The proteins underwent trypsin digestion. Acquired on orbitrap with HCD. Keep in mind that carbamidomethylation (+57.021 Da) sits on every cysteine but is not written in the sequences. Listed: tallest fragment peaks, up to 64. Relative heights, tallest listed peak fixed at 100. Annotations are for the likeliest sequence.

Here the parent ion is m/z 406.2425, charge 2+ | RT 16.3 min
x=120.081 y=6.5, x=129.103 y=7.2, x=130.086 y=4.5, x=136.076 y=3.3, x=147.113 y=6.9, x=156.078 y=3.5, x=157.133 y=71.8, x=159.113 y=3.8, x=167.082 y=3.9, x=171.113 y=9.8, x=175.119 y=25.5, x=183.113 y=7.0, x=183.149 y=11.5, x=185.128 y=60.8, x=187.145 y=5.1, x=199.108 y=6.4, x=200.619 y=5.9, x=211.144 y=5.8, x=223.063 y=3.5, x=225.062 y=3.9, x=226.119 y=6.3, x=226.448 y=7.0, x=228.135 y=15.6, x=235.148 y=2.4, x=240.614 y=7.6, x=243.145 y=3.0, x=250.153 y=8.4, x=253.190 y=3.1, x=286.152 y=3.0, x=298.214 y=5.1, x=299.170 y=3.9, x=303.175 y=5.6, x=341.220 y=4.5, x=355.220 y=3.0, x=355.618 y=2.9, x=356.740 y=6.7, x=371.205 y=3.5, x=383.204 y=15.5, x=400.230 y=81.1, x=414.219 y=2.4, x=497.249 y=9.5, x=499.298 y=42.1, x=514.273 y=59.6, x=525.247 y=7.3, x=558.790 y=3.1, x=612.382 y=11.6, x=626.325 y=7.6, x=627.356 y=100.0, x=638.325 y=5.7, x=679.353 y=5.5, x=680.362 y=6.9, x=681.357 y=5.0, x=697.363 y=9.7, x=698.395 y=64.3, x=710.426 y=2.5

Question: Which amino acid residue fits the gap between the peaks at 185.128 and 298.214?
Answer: Observed 113.086, residue mass 113.084, matched to leucine or isoleucine (L/I).

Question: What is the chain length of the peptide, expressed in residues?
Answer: 7 residues in total.

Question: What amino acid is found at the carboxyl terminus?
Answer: Arginine, i.e. R.

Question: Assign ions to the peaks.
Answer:
a(2) 157.133
y(1) 175.119
b(2) 185.128
int PQ 226.119
int LN 228.135
y(2)-NH3 286.152
b(3) 298.214
int ALN 299.170
y(2) 303.175
y(3)-NH3 383.204
y(3) 400.230
y(4)-NH3 497.249
y(4) 514.273
y(5) 627.356
y(6) 698.395

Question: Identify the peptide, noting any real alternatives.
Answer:
1. LALNPQR (high, 99%)

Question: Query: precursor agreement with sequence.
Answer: Expected m/z 406.2429; deviation -0.9 ppm.

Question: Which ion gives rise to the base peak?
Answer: The peak at m/z 627.356 is the ion y(5), which here means the last 5 residues (LNPQR), charge 1+.

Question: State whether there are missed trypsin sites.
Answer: None were missed.